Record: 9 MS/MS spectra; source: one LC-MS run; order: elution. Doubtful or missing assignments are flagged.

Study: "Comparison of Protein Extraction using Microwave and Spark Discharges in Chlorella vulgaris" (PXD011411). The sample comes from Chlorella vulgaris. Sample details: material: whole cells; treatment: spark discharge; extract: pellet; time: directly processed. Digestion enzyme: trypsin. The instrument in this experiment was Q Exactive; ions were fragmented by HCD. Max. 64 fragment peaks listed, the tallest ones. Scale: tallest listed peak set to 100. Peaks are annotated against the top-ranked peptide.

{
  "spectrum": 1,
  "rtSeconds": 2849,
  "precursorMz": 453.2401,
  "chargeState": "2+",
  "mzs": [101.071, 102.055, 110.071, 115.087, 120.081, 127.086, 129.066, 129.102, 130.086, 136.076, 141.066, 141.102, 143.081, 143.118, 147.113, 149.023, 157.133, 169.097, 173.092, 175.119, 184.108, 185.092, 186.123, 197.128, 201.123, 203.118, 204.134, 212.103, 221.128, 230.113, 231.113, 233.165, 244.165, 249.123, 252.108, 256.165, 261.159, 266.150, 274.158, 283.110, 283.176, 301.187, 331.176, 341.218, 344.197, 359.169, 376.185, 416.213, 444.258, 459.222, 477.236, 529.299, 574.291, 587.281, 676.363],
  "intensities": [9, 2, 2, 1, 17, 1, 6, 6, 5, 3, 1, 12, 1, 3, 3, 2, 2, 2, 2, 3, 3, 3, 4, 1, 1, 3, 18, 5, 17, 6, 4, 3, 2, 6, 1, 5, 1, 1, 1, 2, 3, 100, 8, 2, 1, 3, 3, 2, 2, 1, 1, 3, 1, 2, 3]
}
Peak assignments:
- y2, 301.187
- y1, 204.134
- internal-TF-CO, 221.128
- imm F, 120.081
- a2, 101.071
- internal-TF, 249.123
- b3, 230.113
- b2, 129.066
- b3-H2O, 212.103
- internal-TF-H2O, 231.113
- y1-H2O, 186.123
- y2-H2O, 283.176
- y4, 529.299
- y5, 676.363
- internal-FL-CO, 233.165
- b4-H2O, 359.169
- internal-FLD, 376.185
- b6-H2O, 587.281
- y3, 416.213
- internal-AT, 173.092
- internal-FL, 261.159
- internal-TFLD, 477.236
Proposed peptides:
1. GATFLDPK(+57.02), probability 0.25
Measured neutral mass: 904.466 Da

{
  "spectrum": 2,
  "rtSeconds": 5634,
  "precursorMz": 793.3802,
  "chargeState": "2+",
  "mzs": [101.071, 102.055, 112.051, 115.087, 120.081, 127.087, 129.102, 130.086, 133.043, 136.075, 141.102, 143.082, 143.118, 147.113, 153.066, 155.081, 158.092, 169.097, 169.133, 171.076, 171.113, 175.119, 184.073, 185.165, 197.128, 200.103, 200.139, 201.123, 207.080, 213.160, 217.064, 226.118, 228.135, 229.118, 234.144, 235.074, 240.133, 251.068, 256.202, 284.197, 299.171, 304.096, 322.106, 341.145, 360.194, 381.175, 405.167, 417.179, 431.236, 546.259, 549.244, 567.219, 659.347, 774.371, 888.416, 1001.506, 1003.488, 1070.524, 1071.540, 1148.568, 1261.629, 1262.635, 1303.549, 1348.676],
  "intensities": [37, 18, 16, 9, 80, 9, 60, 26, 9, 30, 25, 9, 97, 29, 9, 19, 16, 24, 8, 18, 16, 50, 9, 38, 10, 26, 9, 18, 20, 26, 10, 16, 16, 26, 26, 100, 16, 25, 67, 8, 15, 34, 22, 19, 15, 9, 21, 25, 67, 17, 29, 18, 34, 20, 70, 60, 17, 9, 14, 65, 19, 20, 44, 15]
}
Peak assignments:
- b2, 235.074
- imm F, 120.081
- y9, 888.416
- y5, 431.236
- y11, 1148.568
- y10, 1001.506
- y1, 175.119
- b3-H2O, 304.096
- y7, 659.347
- internal-DL, 229.118
- internal-AGA, 200.103
- b4-H2O, 417.179
- b3, 322.106
- a2, 207.080
- y8, 774.371
- b2-CH4SO, 171.076
- internal-SL, 201.123
- y6, 546.259
- y1-NH3, 158.092
- internal-IN, 228.135
- y13, 1348.676
- y4, 360.194
- b2-H2O, 217.064
- internal-IN-CO, 200.139
Proposed peptides:
1. M(+15.99)SSLFINDLDAGAGR via the M+3 peak, probability 0.90
PTMs: oxidation on M1; Molecular formula: C66H107N19O24S; Share of listed intensity explained: 47%; From protein: Ribulose bisphosphate carboxylase/oxygenase activase, chloroplastic (D9Q98_010041, A0A9D4TMZ2); Measured neutral mass: 1584.746 Da (M+3 peak)

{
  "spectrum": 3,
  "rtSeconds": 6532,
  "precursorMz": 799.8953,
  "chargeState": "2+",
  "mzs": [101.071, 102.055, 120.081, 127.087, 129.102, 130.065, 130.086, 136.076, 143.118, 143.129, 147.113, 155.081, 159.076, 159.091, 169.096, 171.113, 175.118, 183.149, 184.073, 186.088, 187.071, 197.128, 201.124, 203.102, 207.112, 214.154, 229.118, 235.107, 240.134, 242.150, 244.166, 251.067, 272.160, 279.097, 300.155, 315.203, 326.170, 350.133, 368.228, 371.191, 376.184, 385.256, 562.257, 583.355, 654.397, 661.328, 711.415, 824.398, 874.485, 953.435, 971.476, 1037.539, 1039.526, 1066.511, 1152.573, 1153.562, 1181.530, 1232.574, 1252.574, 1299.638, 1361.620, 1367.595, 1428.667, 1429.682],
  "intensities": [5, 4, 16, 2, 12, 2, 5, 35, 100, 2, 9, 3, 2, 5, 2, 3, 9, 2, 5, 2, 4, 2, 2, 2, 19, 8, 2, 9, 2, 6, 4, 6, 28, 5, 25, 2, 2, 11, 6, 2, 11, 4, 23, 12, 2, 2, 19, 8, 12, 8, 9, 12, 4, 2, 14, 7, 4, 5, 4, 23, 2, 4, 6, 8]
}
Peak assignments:
- a1, 143.118
- imm Y, 136.076
- a2, 272.160
- b2, 300.155
- y11, 1299.638
- b4, 562.257
- y7, 711.415
- imm F, 120.081
- y10, 1152.573
- y8, 874.485
- y9, 1037.539
- y5, 583.355
- y1, 175.118
- y12 13C, 1429.682
- y3-NH3, 368.228
- y12, 1428.667
- internal-DY, 279.097
- y3, 385.256
- imm E, 102.055
- b1, 171.113
- y6, 654.397
- internal-AP, 169.096
Proposed peptides:
1. (+57.02)-IEFDYYGAPTPLR, probability 0.85
PTMs: carbamidomethylation on the N-terminus; Molecular formula: C75H107N17O22; Share of listed intensity explained: 63%; From protein: Ribosome-recycling factor, chloroplastic (D9Q98_005499, A0A9D4TM65); Measured neutral mass: 1597.776 Da

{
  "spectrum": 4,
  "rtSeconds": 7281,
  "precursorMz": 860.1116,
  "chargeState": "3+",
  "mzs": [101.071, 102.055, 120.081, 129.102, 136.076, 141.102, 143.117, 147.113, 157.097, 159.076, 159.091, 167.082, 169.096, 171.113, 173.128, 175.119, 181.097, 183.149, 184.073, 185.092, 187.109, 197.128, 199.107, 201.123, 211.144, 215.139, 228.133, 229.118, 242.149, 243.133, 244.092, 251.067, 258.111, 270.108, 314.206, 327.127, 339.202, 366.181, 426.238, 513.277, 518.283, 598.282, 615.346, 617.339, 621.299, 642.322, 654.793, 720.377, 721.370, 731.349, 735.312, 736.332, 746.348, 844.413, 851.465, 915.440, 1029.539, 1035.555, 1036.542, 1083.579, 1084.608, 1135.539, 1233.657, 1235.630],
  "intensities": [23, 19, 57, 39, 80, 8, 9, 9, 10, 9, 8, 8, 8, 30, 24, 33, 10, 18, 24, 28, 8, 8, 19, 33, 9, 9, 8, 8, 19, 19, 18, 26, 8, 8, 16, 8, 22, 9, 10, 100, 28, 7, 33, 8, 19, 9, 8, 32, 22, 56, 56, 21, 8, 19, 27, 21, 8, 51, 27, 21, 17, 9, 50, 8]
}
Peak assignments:
- y5, 513.277
- b8, 731.349
- y10, 1035.555
- y12, 1233.657
- y1, 175.119
- y10++, 518.283
- y8, 851.465
- imm Q, 101.071
- internal-PLQ, 339.202
- imm E, 102.055
- y8++, 426.238
- y12++, 617.339
Proposed peptides:
1. SGIDSSIAQLEAATPTPSPLQPPSGR via the M+1 peak, probability 0.60
Measured neutral mass: 2577.313 Da (M+1 peak)

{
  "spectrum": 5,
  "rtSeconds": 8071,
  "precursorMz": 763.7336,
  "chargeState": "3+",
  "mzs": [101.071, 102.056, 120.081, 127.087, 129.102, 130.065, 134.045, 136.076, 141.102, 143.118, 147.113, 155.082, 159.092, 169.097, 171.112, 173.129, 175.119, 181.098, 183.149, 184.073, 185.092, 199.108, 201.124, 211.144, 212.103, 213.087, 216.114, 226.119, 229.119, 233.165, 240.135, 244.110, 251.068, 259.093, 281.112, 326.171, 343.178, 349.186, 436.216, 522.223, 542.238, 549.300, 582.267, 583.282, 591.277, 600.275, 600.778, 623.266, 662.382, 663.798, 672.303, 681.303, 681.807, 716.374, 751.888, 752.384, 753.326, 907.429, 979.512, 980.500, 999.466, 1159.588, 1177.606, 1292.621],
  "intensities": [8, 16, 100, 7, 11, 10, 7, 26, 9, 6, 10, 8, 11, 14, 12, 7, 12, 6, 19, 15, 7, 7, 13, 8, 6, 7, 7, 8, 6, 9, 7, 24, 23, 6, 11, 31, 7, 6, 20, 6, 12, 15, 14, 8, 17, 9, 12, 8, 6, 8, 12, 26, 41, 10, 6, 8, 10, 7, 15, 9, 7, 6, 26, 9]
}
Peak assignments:
- internal-PLD, 326.171
- y11, 1177.606
- b2, 244.110
- y4, 436.216
- imm E, 102.056
- y9, 979.512
- y5, 549.300
- y1, 175.119
- imm W, 159.092
- y12, 1292.621
- y14++ 13C, 752.384
- a2, 216.114
- internal-AAP, 240.135
- b3, 343.178
- y14++, 751.888
- y3, 349.186
- y11-H2O, 1159.588
- y6, 662.382
Proposed peptides:
1. GWVTSIAAPLDPTSETLLSSSR via the M+1 peak, probability 0.99
PTMs: none; Molecular formula: C100H162N26O35; Share of listed intensity explained: 28%; From protein: Uncharacterized protein (D9Q98_000121, A0A9D4TYP1); Measured neutral mass: 2288.179 Da (M+1 peak)

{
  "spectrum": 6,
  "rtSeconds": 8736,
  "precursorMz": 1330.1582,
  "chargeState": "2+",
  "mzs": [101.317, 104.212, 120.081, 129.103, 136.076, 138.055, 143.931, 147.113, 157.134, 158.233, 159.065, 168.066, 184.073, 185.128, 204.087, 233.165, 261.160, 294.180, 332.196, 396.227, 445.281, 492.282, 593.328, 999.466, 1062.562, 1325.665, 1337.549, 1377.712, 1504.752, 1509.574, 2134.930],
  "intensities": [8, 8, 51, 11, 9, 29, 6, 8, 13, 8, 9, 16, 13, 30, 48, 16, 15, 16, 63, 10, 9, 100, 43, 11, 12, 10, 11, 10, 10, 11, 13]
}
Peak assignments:
- y4, 492.282
- b3, 332.196
- imm F, 120.081
- y5, 593.328
- b2, 185.128
- y2, 294.180
- internal-IF-CO, 233.165
- internal-IF, 261.160
- a2, 157.134
- y9, 1062.562
- y1-H2O, 129.103
- y17++, 999.466
- y12, 1377.712
- b4, 445.281
- y1, 147.113
Proposed peptides:
1. AIFIESPDNM(+15.99)FSVENELLTPTFK via the M+1 peak, probability 0.90
PTMs: oxidation on M10; Molecular formula: C121H184N26O39S; Share of listed intensity explained: 65%; From protein: Long-chain-fatty-acid--CoA ligase (D9Q98_005564, A0A9D4YVZ4); Measured neutral mass: 2658.302 Da (M+1 peak)

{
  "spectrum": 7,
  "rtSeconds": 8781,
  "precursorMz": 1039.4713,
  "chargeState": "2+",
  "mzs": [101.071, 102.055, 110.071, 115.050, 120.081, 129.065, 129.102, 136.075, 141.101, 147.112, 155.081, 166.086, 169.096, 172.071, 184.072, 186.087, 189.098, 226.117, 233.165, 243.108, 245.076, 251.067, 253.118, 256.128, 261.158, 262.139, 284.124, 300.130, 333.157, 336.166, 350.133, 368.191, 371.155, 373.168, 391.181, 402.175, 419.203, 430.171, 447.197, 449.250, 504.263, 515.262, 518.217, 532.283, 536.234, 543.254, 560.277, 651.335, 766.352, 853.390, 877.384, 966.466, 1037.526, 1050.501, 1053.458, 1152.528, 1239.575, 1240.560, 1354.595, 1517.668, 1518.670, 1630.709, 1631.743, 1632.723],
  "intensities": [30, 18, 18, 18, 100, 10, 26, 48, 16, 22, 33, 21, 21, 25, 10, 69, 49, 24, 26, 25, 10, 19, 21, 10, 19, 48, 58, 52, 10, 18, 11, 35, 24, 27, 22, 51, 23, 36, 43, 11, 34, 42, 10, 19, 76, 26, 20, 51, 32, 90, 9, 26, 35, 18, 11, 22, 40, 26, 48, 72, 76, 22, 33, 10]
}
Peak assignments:
- imm F, 120.081
- y7, 853.390
- y13 13C, 1518.670
- y13, 1517.668
- internal-GQ, 186.087
- b4, 300.130
- y5, 651.335
- y2, 262.139
- imm Y, 136.075
- y12, 1354.595
- b5, 447.197
- y11, 1239.575
- b5-NH3, 430.171
- y9, 1037.526
- y4, 504.263
- y6, 766.352
- imm Q, 101.071
- y3-H2O, 373.168
- y8, 966.466
- internal-FL-CO, 233.165
- y1-H2O, 129.102
- b6-NH3, 543.254
- b3, 172.071
- internal-GGQ, 243.108
- a5, 419.203
- y1, 147.112
- y10, 1152.528
- y3, 391.181
- b6, 560.277
- internal-FL, 261.158
- a6, 532.283
- imm E, 102.055
- b2, 115.050
- internal-SDF, 350.133
- internal-GQF, 333.157
- internal-ED, 245.076
Proposed peptides:
1. GGGQFLYDSDAISDFLEDK via the M+1 peak, probability 0.99
PTMs: none; Molecular formula: C92H133N21O34; Share of listed intensity explained: 65%; From protein: glutathione dehydrogenase (ascorbate) (D9Q98_010276, A0A9D4TJU1); Measured neutral mass: 2076.928 Da (M+1 peak)

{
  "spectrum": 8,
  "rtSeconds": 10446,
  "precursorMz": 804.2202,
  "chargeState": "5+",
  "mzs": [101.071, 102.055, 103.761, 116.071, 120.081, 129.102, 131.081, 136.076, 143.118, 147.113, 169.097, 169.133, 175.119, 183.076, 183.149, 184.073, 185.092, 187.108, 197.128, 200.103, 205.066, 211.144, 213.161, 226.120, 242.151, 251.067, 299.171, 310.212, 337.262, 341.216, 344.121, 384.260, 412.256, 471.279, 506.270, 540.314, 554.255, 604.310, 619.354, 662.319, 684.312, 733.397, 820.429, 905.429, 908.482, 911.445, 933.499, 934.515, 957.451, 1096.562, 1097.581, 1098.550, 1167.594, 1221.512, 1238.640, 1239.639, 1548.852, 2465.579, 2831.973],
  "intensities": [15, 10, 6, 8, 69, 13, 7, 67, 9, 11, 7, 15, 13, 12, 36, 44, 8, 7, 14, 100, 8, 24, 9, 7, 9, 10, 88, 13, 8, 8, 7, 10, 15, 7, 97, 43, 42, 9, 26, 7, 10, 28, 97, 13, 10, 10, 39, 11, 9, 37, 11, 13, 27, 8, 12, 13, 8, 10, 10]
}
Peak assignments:
- b2, 200.103
- y7, 820.429
- y4, 506.270
- b3, 299.171
- imm F, 120.081
- imm Y, 136.076
- b5, 540.314
- internal-PI-CO, 183.149
- y6, 733.397
- y5, 619.354
- internal-PI, 211.144
- internal-PV-CO, 169.133
- imm Q, 101.071
- b4, 412.256
- internal-PV, 197.128
- y1, 175.119
- y11 13C, 1239.639
- internal-PLV, 310.212
- y11, 1238.640
- b2-NH3, 183.076
- a4, 384.260
- imm E, 102.055
- internal-IQ, 242.151
- internal-VI, 213.161
- internal-SP, 185.092
- internal-QVI, 341.216
- internal-QP, 226.120
- internal-PA, 169.097
Proposed peptides:
1. AQVIQPINN(+0.98)DPFIGM(+15.99)LETPVTSSPLVAAYLSNLPAYR, probability 0.30
2. AQVIQPIN(+0.98)NDPFIGM(+15.99)LETPVTSSPLVAAYLSNLPAYR, probability 0.30
3. AQVIQPINNDPFIGM(+15.99)LETPVTSSPLVAAYLSNLPAYR via the M+1 peak, probability 0.25
From protein: Photosystem I reaction center subunit XI, chloroplastic (D9Q98_005227, A0A9D4YXF8); Measured neutral mass: 4016.065 Da

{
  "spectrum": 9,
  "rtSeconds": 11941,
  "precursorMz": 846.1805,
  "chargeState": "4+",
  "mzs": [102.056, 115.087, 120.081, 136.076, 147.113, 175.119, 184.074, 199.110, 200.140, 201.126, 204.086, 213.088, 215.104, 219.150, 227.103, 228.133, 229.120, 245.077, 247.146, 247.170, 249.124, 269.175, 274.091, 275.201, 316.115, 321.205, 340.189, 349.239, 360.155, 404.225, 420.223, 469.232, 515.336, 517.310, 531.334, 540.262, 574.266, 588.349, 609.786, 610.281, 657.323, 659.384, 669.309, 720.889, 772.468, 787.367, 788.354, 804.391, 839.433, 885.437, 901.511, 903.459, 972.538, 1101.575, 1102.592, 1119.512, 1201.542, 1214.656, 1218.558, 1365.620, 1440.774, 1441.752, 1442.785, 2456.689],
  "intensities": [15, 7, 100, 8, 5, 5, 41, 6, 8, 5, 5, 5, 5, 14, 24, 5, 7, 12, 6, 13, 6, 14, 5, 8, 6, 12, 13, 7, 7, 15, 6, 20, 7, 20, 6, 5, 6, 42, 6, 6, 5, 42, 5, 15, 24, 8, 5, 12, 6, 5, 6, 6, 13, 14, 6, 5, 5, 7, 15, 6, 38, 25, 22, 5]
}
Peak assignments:
- imm F, 120.081
- y5, 588.349
- y6, 659.384
- y13, 1440.774
- y7, 772.468
- internal-PE, 227.103
- internal-PELE, 469.232
- y4, 517.310
- y3, 404.225
- y13++, 720.889
- b11, 1218.558
- imm E, 102.056
- y10, 1101.575
- internal-FV-CO, 219.150
- internal-PEL, 340.189
- y9, 972.538
- internal-DE, 245.077
- b7, 804.391
- a2, 200.140
- b7-NH3, 787.367
- y11, 1214.656
- internal-VE, 229.120
- internal-TF, 249.124
- internal-DEA, 316.115
- b8, 903.459
- y8, 901.511
- internal-PE-CO, 199.110
- internal-FV, 247.146
- b12, 1365.620
- b8-H2O, 885.437
- b6, 657.323
- internal-PELEA, 540.262
- b11-NH3, 1201.542
- internal-PELEAE, 669.309
- y1, 175.119
- b2, 228.133
- internal-VD, 215.104
Proposed peptides:
1. QVVDSQFVDEAFVETFVPELEAELAALQTR via the M+1 peak, probability 0.99
PTMs: none; Molecular formula: C152H234N36O51; Share of listed intensity explained: 69%; From protein: GrpE protein homolog (D9Q98_001737, A0A9D4TVI4); Measured neutral mass: 3380.693 Da (M+1 peak)